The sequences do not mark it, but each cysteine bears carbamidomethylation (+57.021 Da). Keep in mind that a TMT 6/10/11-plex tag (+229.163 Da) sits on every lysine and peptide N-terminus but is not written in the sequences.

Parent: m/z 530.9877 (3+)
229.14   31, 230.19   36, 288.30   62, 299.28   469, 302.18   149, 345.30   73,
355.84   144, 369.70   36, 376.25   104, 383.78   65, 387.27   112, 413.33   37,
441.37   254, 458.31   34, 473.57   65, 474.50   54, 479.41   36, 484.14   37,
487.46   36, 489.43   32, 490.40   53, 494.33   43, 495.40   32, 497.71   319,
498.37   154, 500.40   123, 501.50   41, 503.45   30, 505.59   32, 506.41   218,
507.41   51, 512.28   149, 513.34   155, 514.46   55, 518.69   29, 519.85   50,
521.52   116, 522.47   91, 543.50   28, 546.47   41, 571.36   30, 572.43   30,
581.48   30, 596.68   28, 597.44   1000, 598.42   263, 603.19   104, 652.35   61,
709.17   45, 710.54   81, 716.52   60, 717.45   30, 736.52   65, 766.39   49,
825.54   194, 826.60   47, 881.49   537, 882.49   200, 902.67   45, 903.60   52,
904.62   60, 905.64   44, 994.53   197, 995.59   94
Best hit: LYPYDLPLVLR
Confidence: firm
PTMs: only the fixed ones
Calculated mass: 1589.9384 Da
Precursor error: +1.8 ppm
Cleavages seen: 8 of 10
Fragment assignments:
* 288.30 = y2
* 387.27 = y3
* 500.40 = y4
* 597.44 = y5
* 299.28 = y5²⁺
* 710.54 = y6
* 355.84 = y6²⁺
* 825.54 = y7
* 413.33 = y7²⁺
* 543.50 = y9²⁺
* 506.41 = b2
* 302.18 = b3²⁺
* 766.39 = b4
* 881.49 = b5
* 441.37 = b5²⁺
* 994.53 = b6
* 497.71 = b6²⁺
* 546.47 = b7²⁺
* 603.19 = b8²⁺
* 501.50 = y4+i
* 507.41 = b2+i
* 598.42 = y5+i
* 826.60 = y7+i
* 882.49 = b5+i
* 995.59 = b6+i

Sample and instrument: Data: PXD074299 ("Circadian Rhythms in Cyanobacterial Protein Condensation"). Sample origin: Synechococcus elongatus PCC 7942 = FACHB-805. Sample conditions: strain: PCC 7942; time: dusk; extract: insoluble pellet fraction. Enzyme used for proteolysis: trypsin. MS2 spectra: CID, acquired on Orbitrap Fusion Lumos. The fragment scans are low resolution (about ±0.5 m/z).